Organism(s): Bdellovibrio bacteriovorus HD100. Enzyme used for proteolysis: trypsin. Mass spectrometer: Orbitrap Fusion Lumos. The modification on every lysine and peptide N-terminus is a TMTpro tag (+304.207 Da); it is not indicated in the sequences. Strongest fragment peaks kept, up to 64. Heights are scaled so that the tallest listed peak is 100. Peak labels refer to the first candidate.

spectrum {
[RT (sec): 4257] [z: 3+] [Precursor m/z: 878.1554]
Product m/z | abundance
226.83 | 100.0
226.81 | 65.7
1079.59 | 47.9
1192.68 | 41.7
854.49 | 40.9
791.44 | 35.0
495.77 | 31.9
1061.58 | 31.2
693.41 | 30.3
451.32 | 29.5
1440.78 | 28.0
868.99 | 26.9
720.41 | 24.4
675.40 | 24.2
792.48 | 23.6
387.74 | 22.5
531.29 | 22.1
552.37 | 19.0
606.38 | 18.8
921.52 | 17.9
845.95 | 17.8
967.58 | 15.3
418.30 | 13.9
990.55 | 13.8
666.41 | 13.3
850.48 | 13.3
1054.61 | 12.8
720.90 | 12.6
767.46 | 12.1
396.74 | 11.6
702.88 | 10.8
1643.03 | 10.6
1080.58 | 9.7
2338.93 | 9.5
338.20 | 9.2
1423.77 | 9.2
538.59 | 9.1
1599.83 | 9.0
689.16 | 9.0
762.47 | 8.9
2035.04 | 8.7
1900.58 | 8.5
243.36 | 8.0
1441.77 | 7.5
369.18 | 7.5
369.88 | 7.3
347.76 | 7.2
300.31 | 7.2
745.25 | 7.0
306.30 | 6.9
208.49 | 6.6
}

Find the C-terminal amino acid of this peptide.
Lysine, i.e. K.

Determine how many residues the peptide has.
It contains 20 residues.

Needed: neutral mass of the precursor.
In daltons, 2631.444, from (m/z − 1.00728) × 3.

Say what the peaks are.
y1 451.32, y2 552.37, y3 666.41, y4 767.46, y5 854.49, y6 967.58, y7 1054.61, y11 1440.78, y11(2+) 720.90, b3 606.38, b4 693.41, b5 792.48, b6 921.52, b8 1079.59, b9 1192.68, y11-NH3 1423.77, b4-H2O 675.40, b7-H2O 990.55, b8-H2O 1061.58

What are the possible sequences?
TSLSVESAIPTSTSLSTNTK
Assignment confidence: 99%
Other possibilities: n/a

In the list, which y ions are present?
y1, y2, y3, y4, y5, y6, y7 and y11.

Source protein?
Porin (Bd2381, Q6MKK7), residues 159 to 178.